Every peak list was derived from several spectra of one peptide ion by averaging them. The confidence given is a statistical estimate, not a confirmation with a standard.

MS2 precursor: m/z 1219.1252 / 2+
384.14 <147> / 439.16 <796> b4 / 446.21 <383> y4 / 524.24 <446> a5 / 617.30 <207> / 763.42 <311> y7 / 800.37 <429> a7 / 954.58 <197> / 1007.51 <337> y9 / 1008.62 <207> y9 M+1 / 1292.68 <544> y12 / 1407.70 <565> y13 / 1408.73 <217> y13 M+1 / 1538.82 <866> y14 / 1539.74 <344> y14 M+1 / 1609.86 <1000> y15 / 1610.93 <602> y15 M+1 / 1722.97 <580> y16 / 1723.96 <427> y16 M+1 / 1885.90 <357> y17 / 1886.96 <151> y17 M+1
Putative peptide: VPNQLYLAMDTLADEFGIGTLR
Estimated confidence: strong
Molecular formula: C109H173N27O34S
Theoretical neutral mass: 2436.2359 Da
Share of listed intensity explained: 94%
Backbone bonds with an ion: 10 of 21
Protein match: Sulfite reductase [ferredoxin], chloroplastic (SIR, O23813)
Location: 132-153
Species: Zea mays

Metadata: Sample from Zea mays. Frag. method: HCD. The fragment scans are low resolution (about ±0.5 m/z).